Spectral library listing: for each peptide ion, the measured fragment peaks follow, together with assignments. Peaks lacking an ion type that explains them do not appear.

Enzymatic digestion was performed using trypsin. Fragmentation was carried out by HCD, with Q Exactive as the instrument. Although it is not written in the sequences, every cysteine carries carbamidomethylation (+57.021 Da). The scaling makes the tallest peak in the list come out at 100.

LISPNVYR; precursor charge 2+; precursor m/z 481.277
136.076,20 = imm. Y
175.120,23 = y1
199.181,72 = a2
227.176,22 = b2
324.675,15 = y5++
338.183,9 = y2
551.297,10 = y4
648.346,33 = y5
735.379,100 = y6
848.469,12 = y7
P(correct): 99%

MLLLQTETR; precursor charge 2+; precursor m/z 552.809
101.071,12 = imm. Q
104.053,38 = imm. M
175.119,16 = y1
199.181,41 = int. LL-CO
217.137,100 = a2
227.176,14 = int. LL
245.132,67 = b2
276.167,16 = y2
358.217,23 = b3
405.208,10 = y3
506.259,20 = y4
616.304,10 = y5-H2O
617.290,14 = y5-NH3
634.316,59 = y5
747.401,72 = y6
860.485,87 = y7
973.566,15 = y8
P(correct): 99%